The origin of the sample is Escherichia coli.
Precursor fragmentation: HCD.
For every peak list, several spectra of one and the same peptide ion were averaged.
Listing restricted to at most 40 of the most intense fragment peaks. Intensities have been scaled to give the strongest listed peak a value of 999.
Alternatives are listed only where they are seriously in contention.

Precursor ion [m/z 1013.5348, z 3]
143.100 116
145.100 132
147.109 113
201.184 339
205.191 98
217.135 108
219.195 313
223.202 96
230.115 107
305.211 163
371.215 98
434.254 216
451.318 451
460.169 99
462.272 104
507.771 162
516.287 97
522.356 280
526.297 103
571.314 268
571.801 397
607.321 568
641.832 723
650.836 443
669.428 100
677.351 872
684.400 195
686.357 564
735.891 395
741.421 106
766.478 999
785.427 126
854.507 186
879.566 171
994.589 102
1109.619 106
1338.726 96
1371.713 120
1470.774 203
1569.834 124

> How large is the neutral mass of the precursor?
A neutral mass of 3037.583 Da follows from (m/z − 1.00728) × 3.

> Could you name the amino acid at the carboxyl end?
Lysine, K.

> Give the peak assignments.
y1	451.318
y2	522.356
y3	669.428
y4	766.478
y5	879.566
y6	994.589
y7	1109.619
y9	1338.726
b1	434.254
b2	571.314
b3	684.400
b4	741.421
b4(2+)	371.215
b5	854.507
b6(2+)	507.771
b7(2+)	571.801
b8(2+)	607.321
b9(2+)	650.836
b10	1371.713
b10(2+)	686.357
b11	1470.774
b11(2+)	735.891
b12	1569.834
b12(2+)	785.427
b9-H2O(2+)	641.832
b10-H2O(2+)	677.351
TQ internal	230.115
TQDD internal	460.169
tag ion	305.211

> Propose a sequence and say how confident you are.
- [iTRAQ8plex]-EHLGLC[Carbamidomethyl]QASAVVMTQDDLPFAK[iTRAQ8plex], probability 99%